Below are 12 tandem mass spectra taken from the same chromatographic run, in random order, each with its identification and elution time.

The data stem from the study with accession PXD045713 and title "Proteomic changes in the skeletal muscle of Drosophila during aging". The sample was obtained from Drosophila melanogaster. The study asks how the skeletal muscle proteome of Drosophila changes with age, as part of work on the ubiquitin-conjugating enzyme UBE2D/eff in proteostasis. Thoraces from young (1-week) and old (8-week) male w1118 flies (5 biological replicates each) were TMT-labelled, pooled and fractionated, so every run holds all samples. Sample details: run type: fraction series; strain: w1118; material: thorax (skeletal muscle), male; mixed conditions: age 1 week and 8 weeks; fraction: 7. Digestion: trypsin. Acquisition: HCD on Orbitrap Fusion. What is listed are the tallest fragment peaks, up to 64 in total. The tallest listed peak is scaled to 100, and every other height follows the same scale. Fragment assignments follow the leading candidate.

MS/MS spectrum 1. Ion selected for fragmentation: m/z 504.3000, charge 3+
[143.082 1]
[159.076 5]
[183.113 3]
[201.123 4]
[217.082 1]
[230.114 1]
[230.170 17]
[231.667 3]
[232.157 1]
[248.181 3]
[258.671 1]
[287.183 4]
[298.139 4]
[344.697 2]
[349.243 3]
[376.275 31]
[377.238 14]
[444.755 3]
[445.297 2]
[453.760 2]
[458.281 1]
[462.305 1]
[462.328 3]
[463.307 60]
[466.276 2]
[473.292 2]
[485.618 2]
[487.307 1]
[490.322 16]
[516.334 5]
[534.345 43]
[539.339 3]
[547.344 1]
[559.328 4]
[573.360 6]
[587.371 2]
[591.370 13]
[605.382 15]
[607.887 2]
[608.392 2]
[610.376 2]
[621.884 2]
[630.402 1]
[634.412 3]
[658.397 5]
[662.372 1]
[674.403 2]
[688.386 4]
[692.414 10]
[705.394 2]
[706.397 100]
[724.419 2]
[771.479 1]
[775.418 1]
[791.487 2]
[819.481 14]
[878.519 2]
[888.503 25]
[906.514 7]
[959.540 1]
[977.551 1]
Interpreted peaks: 376.275 y1 +K[TMT6plex]; 463.307 y2 +S; 232.157 y2++; 534.345 y3 +A; 605.382 y4 +A; 692.414 y5 +S; 377.238 b1 +[TMT6plex]-F; 490.322 b2 +I; 591.370 b3 +T; 706.397 b4 +D; 819.481 b5 +L; 906.514 b6 +S; 977.551 b7 +A; 445.297 y2-H2O; 516.334 y3-H2O; 258.671 y3-H2O++; 587.371 y4-H2O; 674.403 y5-H2O; 573.360 b3-H2O; 688.386 b4-H2O; 888.503 b6-H2O; 959.540 b7-H2O; 349.243 a1; 462.328 a2; 791.487 a5; 878.519 a6; 143.082 internal AA; 159.076 internal SA; 183.113 internal LS-H2O; 201.123 internal LS; 217.082 internal TD; 230.114 internal SAA; 230.170 whole tag
Peptide matches:
1) [TMT6plex]-FITDLSAASK[TMT6plex] [very high]
tR = 81.5 min

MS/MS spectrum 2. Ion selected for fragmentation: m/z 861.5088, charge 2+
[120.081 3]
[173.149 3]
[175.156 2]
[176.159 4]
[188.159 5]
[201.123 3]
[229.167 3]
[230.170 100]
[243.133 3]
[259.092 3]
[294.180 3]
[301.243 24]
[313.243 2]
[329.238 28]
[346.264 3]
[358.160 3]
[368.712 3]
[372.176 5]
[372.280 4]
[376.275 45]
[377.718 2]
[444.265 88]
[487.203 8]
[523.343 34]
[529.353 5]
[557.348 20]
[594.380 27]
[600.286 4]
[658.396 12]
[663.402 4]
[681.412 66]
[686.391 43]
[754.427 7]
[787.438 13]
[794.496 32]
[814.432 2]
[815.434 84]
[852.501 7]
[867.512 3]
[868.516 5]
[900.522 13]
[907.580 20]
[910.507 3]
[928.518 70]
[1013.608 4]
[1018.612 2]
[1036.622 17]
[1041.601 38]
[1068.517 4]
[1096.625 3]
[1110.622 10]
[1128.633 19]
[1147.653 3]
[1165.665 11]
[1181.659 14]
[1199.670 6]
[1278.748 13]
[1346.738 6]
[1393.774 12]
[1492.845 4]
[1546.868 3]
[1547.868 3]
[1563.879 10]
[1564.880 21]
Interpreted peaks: 376.275 y1 +K[TMT6plex]; 523.343 y2 +F; 594.380 y3 +A; 681.412 y4 +S; 794.496 y5 +I; 907.580 y6 +L; 1036.622 y7 +E; 1165.665 y8 +E; 1278.748 y9 +L; 1393.774 y10 +D; 329.238 b1 +[TMT6plex]-V; 444.265 b2 +D; 557.348 b3 +L; 686.391 b4 +E; 815.434 b5 +E; 928.518 b6 +L; 1041.601 b7 +I; 1128.633 b8 +S; 1199.670 b9 +A; 1346.738 b10 +F; 663.402 y4-H2O; 1018.612 y7-H2O; 1147.653 y8-H2O; 910.507 b6-H2O; 1110.622 b8-H2O; 1181.659 b9-H2O; 301.243 a1; 529.353 a3; 658.396 a4; 787.438 a5; 900.522 a6; 1013.608 a7; 852.501 precursor-H2O++; 201.123 internal IS; 243.133 internal LE; 259.092 internal EE; 358.160 internal DLE; 372.176 internal LEE; 487.203 internal DLEE; 120.081 imm(F); 230.170 whole tag
Peptide matches:
1) [TMT6plex]-VDLEELISAFK[TMT6plex] [very high]
tR = 143.9 min

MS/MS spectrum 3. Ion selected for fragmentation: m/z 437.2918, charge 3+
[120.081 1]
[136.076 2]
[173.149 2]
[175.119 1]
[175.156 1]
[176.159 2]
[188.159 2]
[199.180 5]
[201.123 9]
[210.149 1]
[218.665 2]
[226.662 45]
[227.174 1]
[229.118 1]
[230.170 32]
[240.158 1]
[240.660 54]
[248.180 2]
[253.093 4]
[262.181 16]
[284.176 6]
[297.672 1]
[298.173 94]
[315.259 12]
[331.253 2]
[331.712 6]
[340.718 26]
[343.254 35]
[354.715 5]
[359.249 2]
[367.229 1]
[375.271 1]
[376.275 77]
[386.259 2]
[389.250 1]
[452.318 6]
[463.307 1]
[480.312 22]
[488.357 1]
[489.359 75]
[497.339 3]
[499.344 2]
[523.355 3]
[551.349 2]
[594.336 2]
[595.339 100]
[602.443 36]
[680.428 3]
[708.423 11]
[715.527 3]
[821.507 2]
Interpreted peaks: 376.275 y1 +K[TMT6plex]; 489.359 y2 +I; 602.443 y3 +L; 715.527 y4 +I; 343.254 b1 +[TMT6plex]-L; 480.312 b2 +H; 240.660 b2++; 595.339 b3 +D; 298.173 b3++; 708.423 b4 +I; 354.715 b4++; 821.507 b5 +L; 359.249 y1-NH3; 315.259 a1; 452.318 a2; 680.428 a4; 199.180 internal IL-CO; 201.123 internal DI-CO; 227.174 internal IL; 229.118 internal DI; 253.093 internal HD; 230.170 whole tag
Peptide matches:
1) [TMT6plex]-LHDILIK[TMT6plex] [very high]
tR = 69.0 min

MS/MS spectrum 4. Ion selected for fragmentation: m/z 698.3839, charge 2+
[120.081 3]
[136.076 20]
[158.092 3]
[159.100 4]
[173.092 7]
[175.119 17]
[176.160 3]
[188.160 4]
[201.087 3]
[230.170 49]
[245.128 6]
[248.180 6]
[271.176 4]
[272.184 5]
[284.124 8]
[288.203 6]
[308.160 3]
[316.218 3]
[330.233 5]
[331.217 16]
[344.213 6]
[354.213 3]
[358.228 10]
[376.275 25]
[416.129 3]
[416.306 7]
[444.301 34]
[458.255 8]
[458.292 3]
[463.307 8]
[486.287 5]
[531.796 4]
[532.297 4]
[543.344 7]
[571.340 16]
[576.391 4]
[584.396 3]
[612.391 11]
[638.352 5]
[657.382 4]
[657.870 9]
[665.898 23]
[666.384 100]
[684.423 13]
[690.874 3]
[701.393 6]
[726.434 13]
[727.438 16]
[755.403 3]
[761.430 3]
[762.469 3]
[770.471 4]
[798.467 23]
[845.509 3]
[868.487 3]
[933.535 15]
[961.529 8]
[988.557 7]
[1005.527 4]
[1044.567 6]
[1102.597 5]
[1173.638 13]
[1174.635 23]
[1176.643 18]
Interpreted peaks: 175.119 y1 +R; 288.203 y2 +I; 344.213 b1 +[TMT6plex]-N; 458.255 b3 +GG; 571.340 b4 +I; 684.423 b5 +L; 798.467 b6 +N; 961.529 b7 +Y; 158.092 y1-NH3; 271.176 y2-NH3; 761.430 y6-CH4SO; 988.557 y9-CH4SO; 1044.567 b8-CH4SO; 316.218 a1; 543.344 a4; 770.471 a6; 933.535 a7; 666.384 precursor-CH4SO++; 136.076 imm(Y); 230.170 whole tag
Peptide matches:
1) [TMT6plex]-NGGILNYM[Oxidation]IR [very high]
tR = 60.6 min

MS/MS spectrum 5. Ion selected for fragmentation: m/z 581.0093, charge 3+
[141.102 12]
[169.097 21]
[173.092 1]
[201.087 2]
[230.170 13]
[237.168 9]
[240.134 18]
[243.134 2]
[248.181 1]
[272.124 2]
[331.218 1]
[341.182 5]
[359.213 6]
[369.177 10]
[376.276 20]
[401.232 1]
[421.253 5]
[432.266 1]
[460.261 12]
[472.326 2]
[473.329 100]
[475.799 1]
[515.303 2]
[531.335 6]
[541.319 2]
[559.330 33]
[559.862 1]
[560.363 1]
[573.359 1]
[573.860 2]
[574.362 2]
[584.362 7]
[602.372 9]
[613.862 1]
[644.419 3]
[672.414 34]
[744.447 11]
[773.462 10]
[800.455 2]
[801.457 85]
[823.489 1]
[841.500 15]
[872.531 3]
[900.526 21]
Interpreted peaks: 376.276 y1 +K[TMT6plex]; 473.329 y2 +P; 237.168 y2++; 602.372 y3 +E; 744.447 y5 +AA; 841.500 y6 +P; 421.253 y6++; 359.213 b1 +[TMT6plex]-E; 460.261 b2 +T; 559.330 b3 +V; 672.414 b4 +L; 801.457 b5 +E; 900.526 b6 +V; 584.362 y3-H2O; 823.489 y6-H2O; 541.319 b3-H2O; 331.218 a1; 432.266 a2; 531.335 a3; 644.419 a4; 773.462 a5; 872.531 a6; 141.102 internal PA-CO; 169.097 internal PA; 173.092 internal AE-CO; 201.087 internal AE; 240.134 internal PAA; 243.134 internal LE; 272.124 internal AAE; 369.177 internal PAAE; 230.170 whole tag
Peptide matches:
1) [TMT6plex]-ETVLEVPAAEPK[TMT6plex] [very high]
tR = 72.1 min

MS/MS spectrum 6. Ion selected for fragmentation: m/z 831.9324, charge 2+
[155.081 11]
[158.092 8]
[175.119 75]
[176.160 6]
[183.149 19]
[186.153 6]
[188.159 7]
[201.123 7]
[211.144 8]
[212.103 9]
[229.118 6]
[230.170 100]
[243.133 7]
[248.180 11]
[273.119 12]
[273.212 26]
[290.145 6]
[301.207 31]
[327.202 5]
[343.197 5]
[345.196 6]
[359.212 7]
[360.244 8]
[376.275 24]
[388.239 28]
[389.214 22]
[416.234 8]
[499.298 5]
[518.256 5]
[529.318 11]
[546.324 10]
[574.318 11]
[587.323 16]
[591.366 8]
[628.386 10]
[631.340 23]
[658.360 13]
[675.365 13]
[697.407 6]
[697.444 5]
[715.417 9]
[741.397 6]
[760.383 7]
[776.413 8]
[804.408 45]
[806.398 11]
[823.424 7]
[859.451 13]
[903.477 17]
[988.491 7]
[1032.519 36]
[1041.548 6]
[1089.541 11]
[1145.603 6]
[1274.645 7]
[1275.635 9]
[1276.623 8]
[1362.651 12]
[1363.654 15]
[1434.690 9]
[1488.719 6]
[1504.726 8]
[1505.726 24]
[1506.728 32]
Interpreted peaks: 175.119 y1 +R; 290.145 y2 +D; 389.214 y3 +V; 518.256 y4 +E; 631.340 y5 +I; 760.383 y6 +E; 859.451 y7 +V; 988.491 y8 +E; 1089.541 y9 +T; 1362.651 y11 +SW; 301.207 b1 +[TMT6plex]-A; 388.239 b2 +S; 574.318 b3 +W; 675.365 b4 +T; 804.408 b5 +E; 903.477 b6 +V; 1032.519 b7 +E; 1145.603 b8 +I; 1274.645 b9 +E; 158.092 y1-NH3; 273.119 y2-NH3; 273.212 a1; 360.244 a2; 546.324 a3; 776.413 a5; 201.123 internal EV-CO; 229.118 internal EV; 243.133 internal EI; 230.170 whole tag; 1363.654 y11 isotope
Peptide matches:
1) [TMT6plex]-ASWTEVEIEVDR [very high]
tR = 77.2 min

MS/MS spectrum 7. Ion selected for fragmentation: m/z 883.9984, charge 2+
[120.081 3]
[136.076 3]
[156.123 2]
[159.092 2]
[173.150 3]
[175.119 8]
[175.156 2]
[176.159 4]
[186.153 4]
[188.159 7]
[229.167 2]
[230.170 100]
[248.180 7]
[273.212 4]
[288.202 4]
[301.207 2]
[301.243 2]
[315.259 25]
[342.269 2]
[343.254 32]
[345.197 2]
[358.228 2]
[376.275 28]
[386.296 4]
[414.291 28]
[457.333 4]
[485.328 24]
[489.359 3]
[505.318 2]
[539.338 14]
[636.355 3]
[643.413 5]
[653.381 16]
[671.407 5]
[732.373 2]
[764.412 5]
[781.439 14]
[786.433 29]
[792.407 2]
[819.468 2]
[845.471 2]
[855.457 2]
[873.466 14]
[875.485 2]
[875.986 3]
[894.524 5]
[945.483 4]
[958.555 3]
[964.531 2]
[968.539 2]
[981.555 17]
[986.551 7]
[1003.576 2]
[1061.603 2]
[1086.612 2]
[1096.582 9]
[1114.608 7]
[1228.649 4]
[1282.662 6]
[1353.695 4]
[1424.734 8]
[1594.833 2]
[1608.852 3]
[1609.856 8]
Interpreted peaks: 376.275 y1 +K[TMT6plex]; 539.338 y2 +Y; 653.381 y3 +N; 781.439 y4 +Q; 894.524 y5 +L; 981.555 y6 +S; 1096.582 y7 +D; 1282.662 y8 +W; 1353.695 y9 +A; 1424.734 y10 +A; 343.254 b1 +[TMT6plex]-I; 414.291 b2 +A; 485.328 b3 +A; 671.407 b4 +W; 786.433 b5 +D; 873.466 b6 +S; 986.551 b7 +L; 1114.608 b8 +Q; 1228.649 b9 +N; 636.355 y3-NH3; 764.412 y4-NH3; 964.531 y6-NH3; 855.457 b6-H2O; 968.539 b7-H2O; 315.259 a1; 386.296 a2; 457.333 a3; 643.413 a4; 845.471 a6; 958.555 a7; 1086.612 a8; 875.485 precursor-NH3++; 136.076 imm(Y); 159.092 imm(W); 230.170 whole tag; 875.986 precursor-NH3++ isotope
Peptide matches:
1) [TMT6plex]-IAAWDSLQNYK[TMT6plex] [very high]
tR = 91.1 min

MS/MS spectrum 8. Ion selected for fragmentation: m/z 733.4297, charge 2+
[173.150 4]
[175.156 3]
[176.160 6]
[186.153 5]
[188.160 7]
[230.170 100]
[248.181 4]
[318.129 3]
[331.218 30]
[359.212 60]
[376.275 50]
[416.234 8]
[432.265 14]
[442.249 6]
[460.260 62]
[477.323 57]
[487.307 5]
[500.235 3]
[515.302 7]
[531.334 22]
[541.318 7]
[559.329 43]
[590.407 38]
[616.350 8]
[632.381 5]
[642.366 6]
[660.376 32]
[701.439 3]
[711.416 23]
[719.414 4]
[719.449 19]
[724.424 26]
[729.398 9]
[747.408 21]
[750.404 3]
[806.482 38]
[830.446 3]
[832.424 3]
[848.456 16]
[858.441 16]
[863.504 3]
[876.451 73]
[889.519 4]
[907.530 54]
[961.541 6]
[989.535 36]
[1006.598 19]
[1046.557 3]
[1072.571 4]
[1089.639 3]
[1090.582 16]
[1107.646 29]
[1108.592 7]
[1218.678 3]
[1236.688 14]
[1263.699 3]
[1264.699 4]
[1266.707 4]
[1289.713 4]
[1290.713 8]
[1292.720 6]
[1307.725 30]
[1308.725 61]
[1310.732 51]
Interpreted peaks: 376.275 y1 +K[TMT6plex]; 477.323 y2 +T; 590.407 y3 +I; 719.449 y4 +E; 806.482 y5 +S; 907.530 y6 +T; 1006.598 y7 +V; 1107.646 y8 +T; 359.212 b1 +[TMT6plex]-E; 460.260 b2 +T; 559.329 b3 +V; 660.376 b4 +T; 747.408 b5 +S; 876.451 b6 +E; 989.535 b7 +I; 1090.582 b8 +T; 701.439 y4-H2O; 889.519 y6-H2O; 1089.639 y8-H2O; 442.249 b2-H2O; 541.318 b3-H2O; 642.366 b4-H2O; 729.398 b5-H2O; 858.441 b6-H2O; 1072.571 b8-H2O; 331.218 a1; 432.265 a2; 531.334 a3; 632.381 a4; 719.414 a5; 848.456 a6; 961.541 a7; 724.424 precursor-H2O++; 318.129 internal TSE; 230.170 whole tag
Peptide matches:
1) [TMT6plex]-ETVTSEITK[TMT6plex] [very high]
tR = 45.0 min

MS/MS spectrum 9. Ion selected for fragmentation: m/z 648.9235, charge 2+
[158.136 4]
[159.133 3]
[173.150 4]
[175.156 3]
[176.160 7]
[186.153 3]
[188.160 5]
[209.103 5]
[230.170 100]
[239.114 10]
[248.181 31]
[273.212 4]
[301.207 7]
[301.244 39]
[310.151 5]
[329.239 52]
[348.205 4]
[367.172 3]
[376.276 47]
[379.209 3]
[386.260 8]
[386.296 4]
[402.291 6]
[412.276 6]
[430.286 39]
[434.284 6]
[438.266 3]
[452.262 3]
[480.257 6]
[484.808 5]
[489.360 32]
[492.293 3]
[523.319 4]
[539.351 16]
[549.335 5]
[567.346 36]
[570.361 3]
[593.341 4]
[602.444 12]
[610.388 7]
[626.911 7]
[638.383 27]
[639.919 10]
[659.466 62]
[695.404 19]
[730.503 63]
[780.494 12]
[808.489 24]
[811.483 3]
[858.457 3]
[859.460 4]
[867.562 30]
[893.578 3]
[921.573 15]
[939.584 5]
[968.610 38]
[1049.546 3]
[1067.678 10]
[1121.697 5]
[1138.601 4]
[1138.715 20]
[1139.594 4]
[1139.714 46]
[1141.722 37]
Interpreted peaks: 376.276 y1 +K[TMT6plex]; 489.360 y2 +L; 602.444 y3 +L; 659.466 y4 +G; 730.503 y5 +A; 867.562 y6 +H; 434.284 y6++; 968.610 y7 +T; 484.808 y7++; 329.239 b1 +[TMT6plex]-V; 430.286 b2 +T; 567.346 b3 +H; 638.383 b4 +A; 695.404 b5 +G; 348.205 b5++; 808.489 b6 +L; 921.573 b7 +L; 412.276 b2-H2O; 549.335 b3-H2O; 301.244 a1; 402.291 a2; 539.351 a3; 610.388 a4; 780.494 a6; 893.578 a7; 639.919 precursor-H2O++; 209.103 internal HA; 239.114 internal TH; 310.151 internal THA; 367.172 internal THAG; 379.209 internal HAGL; 230.170 whole tag
Peptide matches:
1) [TMT6plex]-VTHAGLLK[TMT6plex] [very high]
tR = 42.7 min

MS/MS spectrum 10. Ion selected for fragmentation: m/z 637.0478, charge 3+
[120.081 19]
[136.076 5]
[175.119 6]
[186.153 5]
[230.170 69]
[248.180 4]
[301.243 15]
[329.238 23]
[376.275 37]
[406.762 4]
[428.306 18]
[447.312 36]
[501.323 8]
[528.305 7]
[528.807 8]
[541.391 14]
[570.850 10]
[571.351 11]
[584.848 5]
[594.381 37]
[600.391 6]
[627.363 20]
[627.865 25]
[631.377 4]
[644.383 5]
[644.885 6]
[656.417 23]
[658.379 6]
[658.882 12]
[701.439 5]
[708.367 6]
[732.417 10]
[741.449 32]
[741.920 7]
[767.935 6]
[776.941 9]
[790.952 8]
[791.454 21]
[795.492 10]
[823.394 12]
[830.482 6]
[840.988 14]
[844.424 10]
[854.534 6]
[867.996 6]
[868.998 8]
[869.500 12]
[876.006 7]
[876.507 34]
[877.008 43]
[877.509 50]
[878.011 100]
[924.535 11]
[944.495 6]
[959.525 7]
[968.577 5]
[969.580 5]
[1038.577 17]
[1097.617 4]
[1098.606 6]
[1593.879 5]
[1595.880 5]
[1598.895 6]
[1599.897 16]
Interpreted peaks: 376.275 y1 +K[TMT6plex]; 447.312 y2 +A; 594.381 y3 +F; 741.449 y4 +F; 854.534 y5 +I; 968.577 y6 +N; 1097.617 y7 +E; 627.363 y8++ +R; 790.952 y11++ +VLD; 329.238 b1 +[TMT6plex]-V; 428.306 b2 +V; 541.391 b3 +L; 656.417 b4 +D; 406.762 b5++ +R; 528.305 b7++ +EN; 584.848 b8++ +I; 658.379 b9++ +F; 732.417 y10-H2O++; 795.492 b5-NH3; 924.535 b6-NH3; 1038.577 b7-NH3; 301.243 a1; 631.377 precursor-NH3+++; 120.081 imm(F); 230.170 whole tag; 528.807 b7++ isotope; 627.865 y8++ isotope; 969.580 y6 isotope
Peptide matches:
1) [TMT6plex]-VVLDRENIFFAK[TMT6plex] [very high]
tR = 96.2 min

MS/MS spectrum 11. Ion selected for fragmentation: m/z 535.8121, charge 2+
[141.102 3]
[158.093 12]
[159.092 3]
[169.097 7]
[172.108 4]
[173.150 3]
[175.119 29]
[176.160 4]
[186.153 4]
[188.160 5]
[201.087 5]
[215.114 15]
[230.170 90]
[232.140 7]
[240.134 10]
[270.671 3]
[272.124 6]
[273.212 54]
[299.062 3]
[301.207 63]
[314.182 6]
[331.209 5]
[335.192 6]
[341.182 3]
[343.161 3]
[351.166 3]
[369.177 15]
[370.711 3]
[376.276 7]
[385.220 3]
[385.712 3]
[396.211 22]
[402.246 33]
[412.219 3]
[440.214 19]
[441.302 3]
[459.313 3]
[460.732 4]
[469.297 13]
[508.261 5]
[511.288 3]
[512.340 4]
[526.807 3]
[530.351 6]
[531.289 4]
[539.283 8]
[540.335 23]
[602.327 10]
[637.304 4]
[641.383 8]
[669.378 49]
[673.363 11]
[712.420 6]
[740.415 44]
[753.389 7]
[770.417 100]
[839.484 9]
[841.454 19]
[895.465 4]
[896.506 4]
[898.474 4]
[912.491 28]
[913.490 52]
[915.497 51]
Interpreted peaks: 175.119 y1 +R; 232.140 y2 +G; 331.209 y3 +V; 402.246 y4 +A; 531.289 y5 +E; 602.327 y6 +A; 673.363 y7 +A; 770.417 y8 +P; 385.712 y8++; 301.207 b1 +[TMT6plex]-A; 469.297 b3 +PA; 540.335 b4 +A; 669.378 b5 +E; 740.415 b6 +A; 839.484 b7 +V; 896.506 b8 +G; 158.093 y1-NH3; 215.114 y2-NH3; 314.182 y3-NH3; 385.220 y4-NH3; 753.389 y8-NH3; 273.212 a1; 441.302 a3; 512.340 a4; 641.383 a5; 712.420 a6; 526.807 precursor-H2O++; 141.102 internal PA-CO; 169.097 internal PA; 201.087 internal AE; 240.134 internal PAA; 272.124 internal AAE; 343.161 internal AAEA; 369.177 internal PAAE; 440.214 internal PAAEA; 539.283 internal PAAEAV; 230.170 whole tag
Peptide matches:
1) [TMT6plex]-APAAEAVGR [very high]
tR = 30.0 min

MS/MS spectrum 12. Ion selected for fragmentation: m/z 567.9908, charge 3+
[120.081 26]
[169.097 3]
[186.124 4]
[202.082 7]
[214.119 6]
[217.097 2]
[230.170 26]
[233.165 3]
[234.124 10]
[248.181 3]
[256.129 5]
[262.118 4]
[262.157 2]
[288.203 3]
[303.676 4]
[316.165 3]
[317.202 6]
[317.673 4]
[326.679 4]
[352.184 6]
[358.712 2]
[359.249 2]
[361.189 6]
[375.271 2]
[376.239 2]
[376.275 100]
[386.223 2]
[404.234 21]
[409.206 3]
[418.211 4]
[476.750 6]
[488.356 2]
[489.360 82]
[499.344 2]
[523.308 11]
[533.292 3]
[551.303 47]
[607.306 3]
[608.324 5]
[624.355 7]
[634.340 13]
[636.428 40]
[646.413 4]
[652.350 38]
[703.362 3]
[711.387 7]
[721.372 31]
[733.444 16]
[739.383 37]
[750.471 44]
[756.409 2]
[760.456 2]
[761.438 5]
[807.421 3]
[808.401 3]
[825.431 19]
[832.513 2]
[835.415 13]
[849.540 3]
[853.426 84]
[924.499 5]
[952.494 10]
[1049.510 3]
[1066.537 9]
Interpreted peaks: 376.275 y1 +K[TMT6plex]; 489.360 y2 +L; 636.428 y3 +F; 750.471 y4 +N; 849.540 y5 +V; 317.202 b1 +[TMT6plex]-S; 404.234 b2 +S; 551.303 b3 +F; 652.350 b4 +T; 739.383 b5 +S; 853.426 b6 +N; 952.494 b7 +V; 1066.537 b8 +N; 359.249 y1-NH3; 733.444 y4-NH3; 832.513 y5-NH3; 386.223 b2-H2O; 533.292 b3-H2O; 634.340 b4-H2O; 721.372 b5-H2O; 835.415 b6-H2O; 1049.510 b8-NH3; 376.239 a2; 523.308 a3; 624.355 a4; 711.387 a5; 825.431 a6; 924.499 a7; 186.124 internal NV-CO; 202.082 internal SN; 214.119 internal NV; 234.124 internal NF-CO; 262.118 internal NF; 361.189 internal VNF; 120.081 imm(F); 230.170 whole tag
Peptide matches:
1) [TMT6plex]-SSFTSNVNFLK[TMT6plex] [very high]
tR = 82.9 min